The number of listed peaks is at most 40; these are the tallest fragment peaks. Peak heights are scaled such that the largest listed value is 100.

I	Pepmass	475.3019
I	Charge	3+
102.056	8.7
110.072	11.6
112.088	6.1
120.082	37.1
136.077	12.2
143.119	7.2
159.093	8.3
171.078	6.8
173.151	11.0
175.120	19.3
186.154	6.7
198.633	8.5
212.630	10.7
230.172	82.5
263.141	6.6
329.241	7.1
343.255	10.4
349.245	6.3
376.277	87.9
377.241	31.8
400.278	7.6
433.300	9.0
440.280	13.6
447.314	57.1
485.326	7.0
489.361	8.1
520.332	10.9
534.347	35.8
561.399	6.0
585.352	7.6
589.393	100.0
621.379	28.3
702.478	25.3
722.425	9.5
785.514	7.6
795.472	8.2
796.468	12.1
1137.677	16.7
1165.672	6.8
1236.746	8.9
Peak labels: 376.277 y1 +K[TMT6plex] | 447.314 y2 +A | 534.347 y3 +S | 621.379 y4 +S | 722.425 y5 +T | 377.241 b1 +[TMT6plex]-F | 589.393 b3 +VL | 702.478 b4 +L | 785.514 b5-H2O | 349.245 a1 | 561.399 a3 | 120.082 F immonium | 230.172 tag ion
Hits:
* [TMT6plex]-FVLLTSSAK[TMT6plex] [almost certain, 99%]
Modifications: a TMT 6/10/11-plex tag on the N-terminus and a TMT 6/10/11-plex tag on K9
Monoisotopic mass: 1422.8852 Da
Precursor mass error: -0.9 ppm
Matched intensity: 67%
Protein match: Isoleucine--tRNA ligase (ileS, Q0K7A0)
Species: Cupriavidus necator
Residues the ladder does not order: V2-L3

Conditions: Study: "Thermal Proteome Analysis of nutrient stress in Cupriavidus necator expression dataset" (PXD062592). The sample under study is from Cupriavidus necator H16. The sample: strain: H16; material: cells. For digestion, trypsin was used. Instrument of acquisition: Q Exactive. Where isotope peaks gave a fragment's charge, it was converted to its singly charged m/z.